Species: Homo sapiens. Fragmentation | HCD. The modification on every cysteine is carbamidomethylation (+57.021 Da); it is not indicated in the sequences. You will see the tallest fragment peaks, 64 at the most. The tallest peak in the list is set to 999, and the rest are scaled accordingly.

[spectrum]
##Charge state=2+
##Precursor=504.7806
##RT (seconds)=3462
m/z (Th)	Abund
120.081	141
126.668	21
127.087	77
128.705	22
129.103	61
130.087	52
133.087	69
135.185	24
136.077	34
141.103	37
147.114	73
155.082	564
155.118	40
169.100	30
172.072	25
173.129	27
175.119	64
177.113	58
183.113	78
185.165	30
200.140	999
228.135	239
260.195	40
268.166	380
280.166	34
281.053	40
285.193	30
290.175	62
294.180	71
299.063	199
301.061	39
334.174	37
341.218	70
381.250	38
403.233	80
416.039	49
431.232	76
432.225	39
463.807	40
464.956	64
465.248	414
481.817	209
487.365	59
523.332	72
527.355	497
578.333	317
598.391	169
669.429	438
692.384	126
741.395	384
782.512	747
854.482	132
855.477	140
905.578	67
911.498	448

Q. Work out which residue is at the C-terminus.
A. K, that is, lysine.

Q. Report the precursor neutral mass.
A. 1007.547 Da [(m/z − 1.00728) × 2].

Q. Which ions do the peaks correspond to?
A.
mz,ion
120.081,imm F
127.087,a2+
129.103,y1-H2O+
130.087,y1-NH3+
136.077,imm Y
147.114,y1+
155.082,b2+
268.166,b3+
294.180,y2+
334.174,internal GLY
403.233,a4+
431.232,b4+
432.225,internal IGNF
465.248,y4+
578.333,y5+
741.395,y6+
854.482,y7+
911.498,y8+

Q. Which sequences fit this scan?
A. {"PGLYIGNFK": "99%"}

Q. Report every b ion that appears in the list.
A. b2, b3 and b4.

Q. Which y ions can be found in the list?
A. y1, y2, y4, y5, y6, y7 and y8.